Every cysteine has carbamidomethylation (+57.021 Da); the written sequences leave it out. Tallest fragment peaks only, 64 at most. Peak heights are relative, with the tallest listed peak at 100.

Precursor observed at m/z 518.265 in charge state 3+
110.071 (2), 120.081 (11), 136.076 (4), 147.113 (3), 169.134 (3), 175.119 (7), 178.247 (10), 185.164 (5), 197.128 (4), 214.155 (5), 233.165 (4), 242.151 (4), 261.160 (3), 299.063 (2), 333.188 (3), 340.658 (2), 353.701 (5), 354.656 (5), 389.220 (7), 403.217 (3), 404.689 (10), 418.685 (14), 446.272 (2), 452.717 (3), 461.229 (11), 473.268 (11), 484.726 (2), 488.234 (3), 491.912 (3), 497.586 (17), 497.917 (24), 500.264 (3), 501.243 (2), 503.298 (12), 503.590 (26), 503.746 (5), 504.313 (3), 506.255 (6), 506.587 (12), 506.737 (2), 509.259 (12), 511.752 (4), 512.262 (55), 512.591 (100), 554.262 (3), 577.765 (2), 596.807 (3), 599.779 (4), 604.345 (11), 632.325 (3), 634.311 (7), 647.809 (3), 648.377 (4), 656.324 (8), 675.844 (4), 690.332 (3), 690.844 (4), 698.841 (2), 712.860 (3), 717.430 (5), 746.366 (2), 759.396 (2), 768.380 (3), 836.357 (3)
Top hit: QLIWEQITGLASR with a calcium ion in place of two protons (+37.947 Da); the site is not settled (good)
Neutral mass: 1551.773 Da
Peak assignments: 175.119 y1 | 333.188 y3 | 446.272 y4 | 503.298 y5 | 604.345 y6 | 717.430 y7 | 506.737 y9(2+) | 599.779 y10(2+) | 656.324 y11(2+) | 712.860 y12(2+) | 242.151 b2 | 836.357 b6 | 647.809 y11-17(2+) | 214.155 a2 | 512.262 parent-18(3+) | 512.591 parent-17(3+)

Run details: The sample under study is from Moorella thermoacetica ATCC 39073. Proteins were subjected to digestion with trypsin. The spectra come from Orbitrap Fusion Lumos, and fragmentation was by HCD.